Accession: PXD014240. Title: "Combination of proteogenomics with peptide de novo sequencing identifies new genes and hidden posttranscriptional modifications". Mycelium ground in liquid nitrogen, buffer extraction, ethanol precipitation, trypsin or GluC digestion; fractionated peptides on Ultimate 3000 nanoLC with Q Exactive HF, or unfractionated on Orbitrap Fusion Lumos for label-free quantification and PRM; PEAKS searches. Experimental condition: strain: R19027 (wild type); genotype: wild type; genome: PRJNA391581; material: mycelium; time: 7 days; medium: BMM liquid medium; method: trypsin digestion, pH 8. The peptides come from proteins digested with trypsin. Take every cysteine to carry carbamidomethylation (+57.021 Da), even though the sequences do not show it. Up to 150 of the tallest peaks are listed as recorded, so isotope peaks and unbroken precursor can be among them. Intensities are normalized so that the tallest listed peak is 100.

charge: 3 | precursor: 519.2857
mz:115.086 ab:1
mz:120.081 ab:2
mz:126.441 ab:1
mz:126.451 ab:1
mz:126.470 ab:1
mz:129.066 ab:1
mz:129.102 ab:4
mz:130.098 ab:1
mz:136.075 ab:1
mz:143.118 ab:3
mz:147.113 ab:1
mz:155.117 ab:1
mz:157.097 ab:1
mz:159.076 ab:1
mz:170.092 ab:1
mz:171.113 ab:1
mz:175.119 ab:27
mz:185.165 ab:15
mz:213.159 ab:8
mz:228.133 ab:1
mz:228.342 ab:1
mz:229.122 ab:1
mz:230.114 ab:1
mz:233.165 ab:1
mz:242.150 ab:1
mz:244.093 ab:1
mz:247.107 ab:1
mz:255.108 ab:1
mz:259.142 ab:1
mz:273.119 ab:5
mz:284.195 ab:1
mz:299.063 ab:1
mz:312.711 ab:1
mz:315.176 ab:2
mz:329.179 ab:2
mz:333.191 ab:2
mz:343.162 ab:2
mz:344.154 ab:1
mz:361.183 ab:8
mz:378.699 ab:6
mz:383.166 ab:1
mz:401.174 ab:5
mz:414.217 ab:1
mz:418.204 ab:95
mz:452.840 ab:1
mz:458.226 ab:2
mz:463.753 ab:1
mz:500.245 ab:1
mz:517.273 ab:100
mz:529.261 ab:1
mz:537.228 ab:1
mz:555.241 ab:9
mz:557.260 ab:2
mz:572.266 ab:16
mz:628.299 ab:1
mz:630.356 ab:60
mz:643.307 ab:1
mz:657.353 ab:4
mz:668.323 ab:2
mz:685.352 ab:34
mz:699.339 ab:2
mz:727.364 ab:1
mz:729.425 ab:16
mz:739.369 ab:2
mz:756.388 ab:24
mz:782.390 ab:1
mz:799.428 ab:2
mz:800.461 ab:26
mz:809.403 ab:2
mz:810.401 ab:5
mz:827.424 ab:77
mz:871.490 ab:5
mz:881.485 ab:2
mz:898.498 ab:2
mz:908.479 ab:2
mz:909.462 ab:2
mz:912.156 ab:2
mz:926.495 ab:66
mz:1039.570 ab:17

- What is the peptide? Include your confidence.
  {"KAEENIAAVIVGADR": "99%"}

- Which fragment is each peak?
  int GA 129.066
int VG-28 129.102
int AV-28 143.118
int VG 157.097
int AV 171.113
y1 175.119
int VI-28 185.165
int VI 213.159
int NI 228.133
int AAV 242.150
int EN 244.093
y5^2+ 259.142
y2-17 273.119
int AVI 284.195
b3 329.179
int VGAD 343.162
y3-17 344.154
y3 361.183
b7^2+ 378.699
y4-17 401.174
b8^2+ 414.217
y4 418.204
b4 458.226
b9^2+ 463.753
y5-17 500.245
y5 517.273
b5-17 555.241
b5 572.266
y6 630.356
a6 657.353
b6-17 668.323
b6 685.352
y7 729.425
b7 756.388
a8 799.428
y8 800.461
b8-17 810.401
b8 827.424
a9 898.498
b9-18 908.479
b9-17 909.462
b9 926.495
b10 1039.570

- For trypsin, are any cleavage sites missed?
  1 in total, after K1.

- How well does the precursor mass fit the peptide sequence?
  The theoretical value, m/z 519.2861, yields a relative error of -0.8 ppm.

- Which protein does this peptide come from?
  Methylthioribose-1-phosphate isomerase (MRI1, A0A8S9A081), residues 245 to 259.

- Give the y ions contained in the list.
  y1, y3, y4, y5, y6, y7 and y8.